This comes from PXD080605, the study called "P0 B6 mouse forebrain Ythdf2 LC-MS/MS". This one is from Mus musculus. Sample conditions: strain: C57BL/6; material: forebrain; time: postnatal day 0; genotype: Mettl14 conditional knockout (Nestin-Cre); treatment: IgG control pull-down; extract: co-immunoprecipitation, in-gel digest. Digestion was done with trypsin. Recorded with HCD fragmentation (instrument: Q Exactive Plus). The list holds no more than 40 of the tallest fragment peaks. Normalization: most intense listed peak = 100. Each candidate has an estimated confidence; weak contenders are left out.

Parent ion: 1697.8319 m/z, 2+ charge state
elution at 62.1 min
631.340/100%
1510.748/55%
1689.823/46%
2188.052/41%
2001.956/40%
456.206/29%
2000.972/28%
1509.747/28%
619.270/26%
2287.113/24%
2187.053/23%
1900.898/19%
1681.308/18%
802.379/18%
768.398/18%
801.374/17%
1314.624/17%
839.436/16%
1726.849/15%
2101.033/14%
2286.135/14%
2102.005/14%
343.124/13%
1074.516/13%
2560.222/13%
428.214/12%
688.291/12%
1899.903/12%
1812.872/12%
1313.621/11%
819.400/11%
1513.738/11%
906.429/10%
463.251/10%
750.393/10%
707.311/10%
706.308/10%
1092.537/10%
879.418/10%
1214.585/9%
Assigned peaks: y4 463.251; y6 +PA 631.340; y7 +H 768.398; y8 +A 839.436; y12 1314.624; y14 +PV 1510.748; y17 +SSQ 1812.872; y18 +S 1899.903; y19 +T 2000.972; y21 +SV 2187.053; y22 +V 2286.135; y7-H2O 750.393; y29-NH3^2 1509.747; b4-NH3 343.124; b5-NH3 456.206; b6-NH3 619.270; b7-NH3 706.308; b8-NH3 819.400; b9-NH3 906.429; b11-NH3 1092.537; y18 isotope 1900.898; y21 isotope 2188.052
Best candidate: QSSGLYSLSSVVSVTSSSQPVTC[Carbamidomethyl]N[Deamidated]VAHPATNTK - 50% / QSSGLYSLSSVVSVTSSSQ[Deamidated]PVTC[Carbamidomethyl]NVAHPATNTK - 35% / QSSGLYSLSSVVSVTSSSQPVTC[Carbamidomethyl]NVAHPATNTK as its M+1 isotope - 5%
Neutral mass: 3393.649 Da